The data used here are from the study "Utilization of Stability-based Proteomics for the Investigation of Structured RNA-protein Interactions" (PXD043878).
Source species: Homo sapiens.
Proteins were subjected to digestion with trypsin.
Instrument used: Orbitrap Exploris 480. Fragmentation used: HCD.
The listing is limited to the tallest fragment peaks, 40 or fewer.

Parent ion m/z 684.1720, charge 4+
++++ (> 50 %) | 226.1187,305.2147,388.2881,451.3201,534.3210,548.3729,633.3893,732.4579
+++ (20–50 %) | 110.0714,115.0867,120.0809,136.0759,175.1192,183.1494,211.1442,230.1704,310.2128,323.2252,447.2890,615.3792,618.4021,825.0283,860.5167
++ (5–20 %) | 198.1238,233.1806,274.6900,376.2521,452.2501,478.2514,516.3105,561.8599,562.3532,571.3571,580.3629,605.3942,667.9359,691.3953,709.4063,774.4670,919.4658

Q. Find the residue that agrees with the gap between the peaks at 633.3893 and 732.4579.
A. The distance between the peaks is 99.0686, which fits the residue mass of valine (V), 99.0684.

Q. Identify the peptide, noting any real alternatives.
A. [TMTpro]-AASVVQPQPLVVVK[TMTpro]EEK[TMTpro]
Confidence in the match: 99%

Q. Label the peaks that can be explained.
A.
b4 633.3893
b3 534.3210
internal QP 226.1187
b5 732.4579
tag ion 305.2147
y1 451.3201
b6 860.5167
internal PL 211.1442
y9^2 825.0283
internal PLV 310.2128
internal PL-CO 183.1494
b4-H2O 615.3792
b2 447.2890
b3-H2O 516.3105
internal QP-CO 198.1238
a4 605.3942
y2-H2O 562.3532
b1 376.2521
y4^2 571.3571
y2 580.3629
y3 709.4063
y3-H2O 691.3953

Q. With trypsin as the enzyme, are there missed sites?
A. 1 altogether: after K14.